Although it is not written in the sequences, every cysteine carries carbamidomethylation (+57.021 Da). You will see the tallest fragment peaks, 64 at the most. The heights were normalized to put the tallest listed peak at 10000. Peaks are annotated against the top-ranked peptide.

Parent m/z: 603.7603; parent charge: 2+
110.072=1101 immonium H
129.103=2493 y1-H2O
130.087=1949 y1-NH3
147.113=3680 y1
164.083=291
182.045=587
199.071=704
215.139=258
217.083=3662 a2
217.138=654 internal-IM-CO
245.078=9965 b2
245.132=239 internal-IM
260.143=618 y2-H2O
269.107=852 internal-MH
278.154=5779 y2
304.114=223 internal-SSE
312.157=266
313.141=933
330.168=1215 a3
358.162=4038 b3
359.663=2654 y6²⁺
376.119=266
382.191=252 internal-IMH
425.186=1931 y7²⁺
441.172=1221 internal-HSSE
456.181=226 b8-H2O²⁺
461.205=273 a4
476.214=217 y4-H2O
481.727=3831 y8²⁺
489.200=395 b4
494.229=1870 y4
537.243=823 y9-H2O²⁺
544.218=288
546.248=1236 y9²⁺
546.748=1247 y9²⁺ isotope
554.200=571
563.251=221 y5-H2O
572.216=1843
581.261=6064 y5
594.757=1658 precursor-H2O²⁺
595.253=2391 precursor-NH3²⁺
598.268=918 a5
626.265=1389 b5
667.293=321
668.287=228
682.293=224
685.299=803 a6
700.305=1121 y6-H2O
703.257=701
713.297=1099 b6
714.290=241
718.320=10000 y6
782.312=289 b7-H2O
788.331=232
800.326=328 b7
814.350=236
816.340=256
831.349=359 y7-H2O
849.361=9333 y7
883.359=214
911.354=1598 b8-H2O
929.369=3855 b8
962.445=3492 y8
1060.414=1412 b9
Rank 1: N[Deamidated]EIMHSSEMK - very strong
PTMs: deamidation on N1
Elemental formula: C48H79N13O19S2
Precursor error: +0.3 ppm
Explained intensity: 92%
Bonds covered: 9 of 9
From protein: Uncharacterized protein CXorf38 (CXorf38, Q8TB03)
Neutral mass: 1205.506 Da

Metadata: The sample comes from Homo sapiens. Peptides were produced with trypsin as the protease. Fragmentation used: HCD.